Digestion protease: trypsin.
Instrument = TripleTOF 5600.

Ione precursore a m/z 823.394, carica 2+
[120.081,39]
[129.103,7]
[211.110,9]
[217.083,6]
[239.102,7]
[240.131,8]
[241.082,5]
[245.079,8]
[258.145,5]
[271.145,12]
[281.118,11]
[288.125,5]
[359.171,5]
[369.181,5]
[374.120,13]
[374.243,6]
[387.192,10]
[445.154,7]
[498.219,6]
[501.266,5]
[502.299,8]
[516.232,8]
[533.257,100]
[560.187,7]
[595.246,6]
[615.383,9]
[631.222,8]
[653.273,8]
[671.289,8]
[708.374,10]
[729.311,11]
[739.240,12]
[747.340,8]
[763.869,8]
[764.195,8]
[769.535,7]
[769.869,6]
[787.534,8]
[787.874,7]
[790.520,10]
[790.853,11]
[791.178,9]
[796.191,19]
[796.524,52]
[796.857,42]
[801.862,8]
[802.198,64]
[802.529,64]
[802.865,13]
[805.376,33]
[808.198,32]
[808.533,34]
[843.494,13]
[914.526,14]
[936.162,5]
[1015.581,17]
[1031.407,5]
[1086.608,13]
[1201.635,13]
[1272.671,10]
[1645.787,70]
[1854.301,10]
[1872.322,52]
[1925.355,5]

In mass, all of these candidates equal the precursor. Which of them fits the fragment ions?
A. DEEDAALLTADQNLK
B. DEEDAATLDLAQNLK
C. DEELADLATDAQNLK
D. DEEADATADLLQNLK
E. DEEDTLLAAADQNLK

Choice D (DEEADATADLLQNLK).

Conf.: fairly confident
Peak assignments: {"374.243": "y3 +NLK", "502.299": "y4 +Q", "615.383": "y5 +L", "843.494": "y7 +DL", "914.526": "y8 +A", "1015.581": "y9 +T", "1086.608": "y10 +A", "1201.635": "y11 +D", "1272.671": "y12 +A", "245.079": "b2 +DE", "374.120": "b3 +E", "445.154": "b4 +A", "560.187": "b5 +D", "631.222": "b6 +A", "1031.407": "b10", "129.103": "y1-H2O", "217.083": "a2", "1645.787": "prec"}